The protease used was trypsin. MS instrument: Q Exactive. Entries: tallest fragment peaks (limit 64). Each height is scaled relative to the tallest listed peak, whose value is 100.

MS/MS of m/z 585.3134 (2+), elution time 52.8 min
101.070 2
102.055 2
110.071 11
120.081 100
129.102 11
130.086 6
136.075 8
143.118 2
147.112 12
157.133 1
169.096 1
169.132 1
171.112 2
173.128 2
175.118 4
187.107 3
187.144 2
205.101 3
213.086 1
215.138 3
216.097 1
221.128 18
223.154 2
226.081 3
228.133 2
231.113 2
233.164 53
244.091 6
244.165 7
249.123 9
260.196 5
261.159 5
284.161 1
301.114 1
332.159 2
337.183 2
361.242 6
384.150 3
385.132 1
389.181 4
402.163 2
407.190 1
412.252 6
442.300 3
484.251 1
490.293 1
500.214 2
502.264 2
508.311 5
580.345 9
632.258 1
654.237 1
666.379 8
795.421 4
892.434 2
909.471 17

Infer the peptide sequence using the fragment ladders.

Since the precursor at m/z 585.3134 has charge 2+, its neutral mass is 1168.612 Da.

Reading from the C-terminal end, the y series starts at water plus a proton (19.018):
y1 147.112: +128.094 = K
y2 260.196: +113.084 = L/I
y3 361.242: +101.046 = T
y4 508.311: +147.069 = F
y6 666.379: +158.068 = a gap (could be A + S, or G + T, in either order)
y7 795.421: +129.042 = E
y8 909.471: +114.050 = N
MH+ minus the last y ion: 260.15 = a gap (could be F + L/I, in either order)

From these steps alone: [260.15 Da]NE[158.068 Da]FTLK. Read L as L or I.

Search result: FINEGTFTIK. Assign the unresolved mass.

The gap of 260.15 is FI, calculated 260.152.
The gap of 158.068 is GT, calculated 158.069.
Total: 1168.613 Da calculated, 1168.612 Da from the precursor.

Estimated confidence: 99%
Peak annotations: E immonium (102.055), F immonium (120.081), y1-H2O (129.102), y1-NH3 (130.086), y1 (147.112), internal TI-CO (187.144), internal TI (215.138), internal NE-CO (216.097), internal TF-CO (221.128), internal NE-H2O (226.081), internal IN (228.133), internal TF-H2O (231.113), a2 (233.164), internal NE (244.091), internal TF (249.123), y2 (260.196), b2 (261.159), internal NEG (301.114), y3 (361.242), internal NEGT (402.163), internal GTFT (407.190), y4 (508.311), y6 (666.379), y7 (795.421), y8 (909.471)